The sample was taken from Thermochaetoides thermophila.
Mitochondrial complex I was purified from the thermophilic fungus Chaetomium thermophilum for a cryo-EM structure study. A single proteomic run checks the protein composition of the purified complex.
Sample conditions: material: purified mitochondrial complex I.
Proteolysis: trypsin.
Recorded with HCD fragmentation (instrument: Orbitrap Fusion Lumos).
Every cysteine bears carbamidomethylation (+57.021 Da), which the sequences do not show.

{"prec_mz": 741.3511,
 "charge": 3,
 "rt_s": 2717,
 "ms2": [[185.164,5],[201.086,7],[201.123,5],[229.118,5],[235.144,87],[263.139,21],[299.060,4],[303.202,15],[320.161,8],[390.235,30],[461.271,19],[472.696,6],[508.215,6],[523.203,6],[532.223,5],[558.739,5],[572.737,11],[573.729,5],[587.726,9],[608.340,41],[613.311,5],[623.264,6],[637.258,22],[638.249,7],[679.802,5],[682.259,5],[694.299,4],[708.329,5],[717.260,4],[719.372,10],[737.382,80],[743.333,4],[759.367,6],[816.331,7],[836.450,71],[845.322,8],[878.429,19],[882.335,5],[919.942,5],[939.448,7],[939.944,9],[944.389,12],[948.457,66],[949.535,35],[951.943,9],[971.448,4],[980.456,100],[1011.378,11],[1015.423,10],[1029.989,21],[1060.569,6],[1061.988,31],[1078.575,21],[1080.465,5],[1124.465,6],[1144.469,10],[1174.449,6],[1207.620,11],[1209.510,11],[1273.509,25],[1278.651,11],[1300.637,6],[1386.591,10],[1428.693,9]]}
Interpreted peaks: none made
Peptide call: none found